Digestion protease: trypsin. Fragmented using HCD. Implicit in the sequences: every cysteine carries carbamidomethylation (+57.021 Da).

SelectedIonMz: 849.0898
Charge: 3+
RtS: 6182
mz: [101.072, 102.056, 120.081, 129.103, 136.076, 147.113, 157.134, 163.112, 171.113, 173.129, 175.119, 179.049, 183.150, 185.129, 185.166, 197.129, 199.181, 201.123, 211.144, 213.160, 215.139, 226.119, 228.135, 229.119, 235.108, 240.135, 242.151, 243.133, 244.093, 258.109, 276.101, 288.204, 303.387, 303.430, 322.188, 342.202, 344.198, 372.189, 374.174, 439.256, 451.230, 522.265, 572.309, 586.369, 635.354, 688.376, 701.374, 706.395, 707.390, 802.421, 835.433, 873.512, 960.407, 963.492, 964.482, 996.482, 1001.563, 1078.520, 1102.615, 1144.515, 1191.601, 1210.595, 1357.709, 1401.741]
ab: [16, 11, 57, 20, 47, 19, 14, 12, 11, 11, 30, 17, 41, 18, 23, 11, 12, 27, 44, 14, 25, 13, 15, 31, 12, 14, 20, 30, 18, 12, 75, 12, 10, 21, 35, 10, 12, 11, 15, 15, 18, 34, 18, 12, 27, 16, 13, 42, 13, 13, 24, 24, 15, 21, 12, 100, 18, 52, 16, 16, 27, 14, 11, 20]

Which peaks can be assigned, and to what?
Imm-Q at 101.072 | Imm-E at 102.056 | Imm-F at 120.081 | y1 at 175.119 | a2 at 215.139 | y3 2+ at 226.119 | b2 at 243.133 | y2 at 322.188 | int(LID) at 342.202 | b3 at 374.174 | int(PLID) at 439.256 | y3 at 451.230 | y4 at 522.265 | y5 at 635.354 | y6-H2O at 688.376 | y12 2+ at 701.374 | y6 at 706.395 | y7 at 835.433 | b8 at 960.407 | y8 at 963.492 | y9 at 1078.520 | b10 at 1144.515 | y10 at 1191.601 | y12 at 1401.741

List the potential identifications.
1) IEMLENDDLAPLIDQEALAEFR (prob. 99%)

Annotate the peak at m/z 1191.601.
That's y10 at m/z 1191.601, in other words the last 10 residues (IDQEALAEFR), charge 1+.

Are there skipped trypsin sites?
None.

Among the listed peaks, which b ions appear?
b2, b3, b8 and b10.

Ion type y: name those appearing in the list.
y1, y2, y3, y4, y5, y6, y7, y8, y9, y10 and y12.